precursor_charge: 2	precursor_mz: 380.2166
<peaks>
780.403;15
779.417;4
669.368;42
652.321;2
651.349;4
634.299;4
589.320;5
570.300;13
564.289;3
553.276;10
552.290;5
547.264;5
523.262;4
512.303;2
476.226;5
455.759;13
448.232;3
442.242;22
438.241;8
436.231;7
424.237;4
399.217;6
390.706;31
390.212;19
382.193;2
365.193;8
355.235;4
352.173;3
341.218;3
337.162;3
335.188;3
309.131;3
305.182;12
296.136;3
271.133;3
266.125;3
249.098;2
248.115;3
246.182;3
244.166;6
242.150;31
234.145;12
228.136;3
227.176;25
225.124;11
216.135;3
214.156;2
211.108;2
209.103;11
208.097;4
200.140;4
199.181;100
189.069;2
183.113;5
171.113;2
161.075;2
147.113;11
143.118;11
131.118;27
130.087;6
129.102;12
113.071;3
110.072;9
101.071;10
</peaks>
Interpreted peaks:
mz,ion
147.11,y1 +K
246.18,y2 +V
589.32,y5 +EVD
171.11,b2 +GL
129.10,y1-H2O
130.09,y1-NH3
143.12,a2
Proposed sequence: GLEVDVK (confidence 0.90)
Theoretical neutral mass: 758.4174 Da; Matched intensity: 8%; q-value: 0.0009; From protein: AHNAK nucleoprotein (Ahnak, E9Q616); Protein's organism: Mus musculus; Observed mass: 758.419 Da

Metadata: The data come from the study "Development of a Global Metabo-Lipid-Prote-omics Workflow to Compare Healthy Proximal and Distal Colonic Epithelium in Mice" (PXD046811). Taxonomy: Mus musculus. Protease used: trypsin. Fragment spectra were generated by HCD and measured on Q Exactive HF-X.